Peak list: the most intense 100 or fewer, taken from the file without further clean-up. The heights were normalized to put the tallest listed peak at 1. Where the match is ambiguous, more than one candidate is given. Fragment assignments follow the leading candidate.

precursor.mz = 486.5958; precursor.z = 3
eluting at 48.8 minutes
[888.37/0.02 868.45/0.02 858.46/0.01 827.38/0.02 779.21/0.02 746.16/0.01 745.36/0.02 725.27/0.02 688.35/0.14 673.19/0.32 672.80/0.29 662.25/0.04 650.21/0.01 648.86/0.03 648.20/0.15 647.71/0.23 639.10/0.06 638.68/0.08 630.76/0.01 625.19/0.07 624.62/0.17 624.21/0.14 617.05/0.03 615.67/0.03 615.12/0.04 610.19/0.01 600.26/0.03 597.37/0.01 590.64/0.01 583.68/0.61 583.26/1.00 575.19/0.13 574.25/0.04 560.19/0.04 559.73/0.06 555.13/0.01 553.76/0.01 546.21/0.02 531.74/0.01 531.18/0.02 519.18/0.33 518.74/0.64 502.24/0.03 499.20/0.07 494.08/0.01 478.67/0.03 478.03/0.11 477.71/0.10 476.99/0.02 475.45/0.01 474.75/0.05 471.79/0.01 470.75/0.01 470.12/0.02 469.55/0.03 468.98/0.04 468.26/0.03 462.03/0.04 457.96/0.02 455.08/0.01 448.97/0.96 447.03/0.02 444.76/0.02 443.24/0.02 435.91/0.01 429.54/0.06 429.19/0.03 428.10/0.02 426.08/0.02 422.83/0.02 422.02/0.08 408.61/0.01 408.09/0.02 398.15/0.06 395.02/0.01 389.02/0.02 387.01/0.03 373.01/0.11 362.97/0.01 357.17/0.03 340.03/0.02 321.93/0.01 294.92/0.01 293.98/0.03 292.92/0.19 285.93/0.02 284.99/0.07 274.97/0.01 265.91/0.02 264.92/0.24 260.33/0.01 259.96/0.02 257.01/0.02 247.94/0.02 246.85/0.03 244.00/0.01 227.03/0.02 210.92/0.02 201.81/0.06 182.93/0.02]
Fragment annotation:
y4: 502.24
y9(2+): 518.74
y10(2+): 583.26
y11(2+): 647.71
b2: 292.92
b3: 422.02
a2: 264.92
b3 isotope: 422.83
Candidate: YEEPRPIADIVR
Estimated probability: 95%
Mods: none; Chemical formula: C65H104N18O20; Calculated monoisotopic mass: 1456.7674 Da; Cleavages seen: 4 of 11; Measured neutral mass: 1456.766 Da; Order not fixed by the main ion series: P4-A8, D9-R12

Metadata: The sample was obtained from Rhizobium cf. leguminosarum. Whole-cell lysates in SDS buffer, acetone precipitation, urea/thiourea resuspension, TCEP reduction, chloroacetamide alkylation, overnight trypsin digestion, C18 StageTip cleanup; label-free DDA on LTQ Orbitrap Elite. Experimental condition: material: whole cell lysate; treatment: sulfoquinovose. Enzyme used for proteolysis: trypsin. Instrument: LTQ Orbitrap Elite; fragmentation: CID. Fragments were measured at unit resolution, so match them within 0.5 m/z.